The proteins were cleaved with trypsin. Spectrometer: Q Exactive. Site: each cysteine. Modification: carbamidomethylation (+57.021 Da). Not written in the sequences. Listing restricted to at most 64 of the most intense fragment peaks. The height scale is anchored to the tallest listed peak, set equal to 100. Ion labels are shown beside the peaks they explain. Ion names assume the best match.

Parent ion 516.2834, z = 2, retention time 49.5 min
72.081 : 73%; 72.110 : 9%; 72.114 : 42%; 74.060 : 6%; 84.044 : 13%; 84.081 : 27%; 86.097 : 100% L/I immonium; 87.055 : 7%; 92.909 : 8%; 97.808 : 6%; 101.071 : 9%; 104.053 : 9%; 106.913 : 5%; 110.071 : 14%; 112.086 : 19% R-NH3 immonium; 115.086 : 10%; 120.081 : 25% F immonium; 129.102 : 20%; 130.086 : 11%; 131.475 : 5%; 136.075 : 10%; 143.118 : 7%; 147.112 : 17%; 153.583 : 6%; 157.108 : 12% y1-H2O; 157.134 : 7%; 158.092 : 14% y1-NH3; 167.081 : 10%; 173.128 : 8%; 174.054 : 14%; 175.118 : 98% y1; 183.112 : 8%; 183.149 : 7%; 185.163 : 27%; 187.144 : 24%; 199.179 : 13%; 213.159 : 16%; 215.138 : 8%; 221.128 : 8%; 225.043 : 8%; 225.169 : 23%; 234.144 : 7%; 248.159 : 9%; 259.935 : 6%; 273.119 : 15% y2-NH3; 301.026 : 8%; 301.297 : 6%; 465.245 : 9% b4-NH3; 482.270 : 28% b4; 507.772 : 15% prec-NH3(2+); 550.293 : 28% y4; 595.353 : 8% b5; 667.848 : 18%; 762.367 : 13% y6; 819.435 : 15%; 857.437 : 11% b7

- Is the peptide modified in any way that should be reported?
  No, there is none to report.

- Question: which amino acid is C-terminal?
  Arginine (R)

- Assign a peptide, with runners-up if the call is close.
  {"RLPDLFDR": "95%"}

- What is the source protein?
  Phosphopentomutase (NITMOv2_2483, A0A0K2GD63), residues 298 to 305.

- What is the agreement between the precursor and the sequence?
  The theoretical value, m/z 516.2853, yields a relative error of -3.6 ppm.